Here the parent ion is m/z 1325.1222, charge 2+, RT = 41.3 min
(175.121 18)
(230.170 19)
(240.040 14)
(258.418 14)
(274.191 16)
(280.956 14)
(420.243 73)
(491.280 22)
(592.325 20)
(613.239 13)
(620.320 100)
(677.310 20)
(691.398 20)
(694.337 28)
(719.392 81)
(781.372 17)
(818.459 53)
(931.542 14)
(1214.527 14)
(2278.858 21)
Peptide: [TMTpro]-DAEVVLC[Carbamidomethyl]GGTESMSQSPYC[Carbamidomethyl]VR
Probability: 99%
Mods: a TMTpro tag on the N-terminus, carbamidomethylation on C7 and carbamidomethylation on C19
Precursor mass error: +3.5 ppm
Share of listed intensity explained: 84%
Protein's organism: Mus musculus
Measured neutral mass: 2648.230 Da
Stretches of unproven order: C7-E11, S12-Q15, P17-C19
Fragment assignments:
175.121	y(1)
274.191	y(2)
420.243	b(1)
491.280	b(2)
592.325	a(3)
620.320	b(3)
677.310	y(5)-NH3
691.398	a(4)
694.337	y(5)
719.392	b(4)
781.372	y(6)
818.459	b(5)
931.542	b(6)
1214.527	y(10)

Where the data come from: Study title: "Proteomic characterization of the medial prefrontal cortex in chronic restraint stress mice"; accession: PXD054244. The sample analysed here came from Mus musculus. Recorded for this sample: material: medial prefrontal cortex. The protease used was trypsin. Instrument = Orbitrap Fusion Lumos.